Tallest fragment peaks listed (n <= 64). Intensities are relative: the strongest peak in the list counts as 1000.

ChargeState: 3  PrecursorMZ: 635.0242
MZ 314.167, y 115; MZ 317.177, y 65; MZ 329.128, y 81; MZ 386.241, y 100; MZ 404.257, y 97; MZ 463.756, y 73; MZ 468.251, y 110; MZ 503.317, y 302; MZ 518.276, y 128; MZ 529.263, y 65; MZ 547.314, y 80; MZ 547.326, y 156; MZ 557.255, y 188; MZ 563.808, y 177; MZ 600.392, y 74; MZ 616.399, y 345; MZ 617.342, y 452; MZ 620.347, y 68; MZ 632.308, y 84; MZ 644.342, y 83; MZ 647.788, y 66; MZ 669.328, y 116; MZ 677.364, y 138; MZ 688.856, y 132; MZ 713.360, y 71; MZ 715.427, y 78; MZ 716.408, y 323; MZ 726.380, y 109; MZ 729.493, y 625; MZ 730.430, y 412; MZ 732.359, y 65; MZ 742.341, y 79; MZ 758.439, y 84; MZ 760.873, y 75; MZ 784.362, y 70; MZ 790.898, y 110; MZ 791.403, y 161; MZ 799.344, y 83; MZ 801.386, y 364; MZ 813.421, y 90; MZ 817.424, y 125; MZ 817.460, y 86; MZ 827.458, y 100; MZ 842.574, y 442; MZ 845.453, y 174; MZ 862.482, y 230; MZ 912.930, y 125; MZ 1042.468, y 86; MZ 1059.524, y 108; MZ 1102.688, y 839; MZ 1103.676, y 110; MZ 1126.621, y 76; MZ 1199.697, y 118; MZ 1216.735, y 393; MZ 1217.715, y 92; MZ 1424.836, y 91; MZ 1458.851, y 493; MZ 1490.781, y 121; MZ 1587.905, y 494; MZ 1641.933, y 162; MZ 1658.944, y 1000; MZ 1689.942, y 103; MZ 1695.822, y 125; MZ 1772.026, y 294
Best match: MLAELENPYILLVEKK, almost certain
Error: -1.5 ppm; Share of listed intensity explained: 52%; Cleavages seen: 11 of 15; From protein: Chaperonin GroEL (groL, A0A3M7TK91); Order taken from the database: L5-E6, P8-Y9, E14-K16
Fragment ions:
MZ 314.167, y 115, ann ?; MZ 317.177, y 65, ann ?; MZ 329.128, y 81, ann ?; MZ 386.241, y 100, ann y3-H2O; MZ 404.257, y 97, ann y3; MZ 463.756, y 73, ann ?; MZ 468.251, y 110, ann ?; MZ 503.317, y 302, ann y4; MZ 518.276, y 128, ann ?; MZ 529.263, y 65, ann ?; MZ 547.314, y 80, ann ?; MZ 547.326, y 156, ann ?; MZ 557.255, y 188, ann ?; MZ 563.808, y 177, ann ?; MZ 600.392, y 74, ann ?; MZ 616.399, y 345, ann y5; MZ 617.342, y 452, ann ?; MZ 620.347, y 68, ann ?; MZ 632.308, y 84, ann ?; MZ 644.342, y 83, ann ?; MZ 647.788, y 66, ann ?; MZ 669.328, y 116, ann b6-H2O; MZ 677.364, y 138, ann ?; MZ 688.856, y 132, ann ?; MZ 713.360, y 71, ann ?; MZ 715.427, y 78, ann ?; MZ 716.408, y 323, ann ?; MZ 726.380, y 109, ann ?; MZ 729.493, y 625, ann y6; MZ 730.430, y 412, ann ?; MZ 732.359, y 65, ann ?; MZ 742.341, y 79, ann ?; MZ 758.439, y 84, ann ?; MZ 760.873, y 75, ann ?; MZ 784.362, y 70, ann b7-NH3; MZ 790.898, y 110, ann ?; MZ 791.403, y 161, ann ?; MZ 799.344, y 83, ann ?; MZ 801.386, y 364, ann b7; MZ 813.421, y 90, ann ?; MZ 817.424, y 125, ann ?; MZ 817.460, y 86, ann ?; MZ 827.458, y 100, ann ?; MZ 842.574, y 442, ann y7; MZ 845.453, y 174, ann ?; MZ 862.482, y 230, ann ?; MZ 912.930, y 125, ann ?; MZ 1042.468, y 86, ann ?; MZ 1059.524, y 108, ann ?; MZ 1102.688, y 839, ann y9; MZ 1103.676, y 110, ann ?; MZ 1126.621, y 76, ann ?; MZ 1199.697, y 118, ann y10-NH3; MZ 1216.735, y 393, ann y10; MZ 1217.715, y 92, ann ?; MZ 1424.836, y 91, ann ?; MZ 1458.851, y 493, ann y12; MZ 1490.781, y 121, ann ?; MZ 1587.905, y 494, ann y13; MZ 1641.933, y 162, ann y14-NH3; MZ 1658.944, y 1000, ann y14; MZ 1689.942, y 103, ann ?; MZ 1695.822, y 125, ann ?; MZ 1772.026, y 294, ann y15

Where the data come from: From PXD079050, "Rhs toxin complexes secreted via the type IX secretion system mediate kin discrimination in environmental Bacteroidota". Sample organism: Chryseobacterium nematophagum. Conditions of this sample: material: culture supernatant (secreted proteins); time: overnight culture; extract: TCA precipitation. Cleaved with trypsin. The mass spectrometer was timsTOF HT.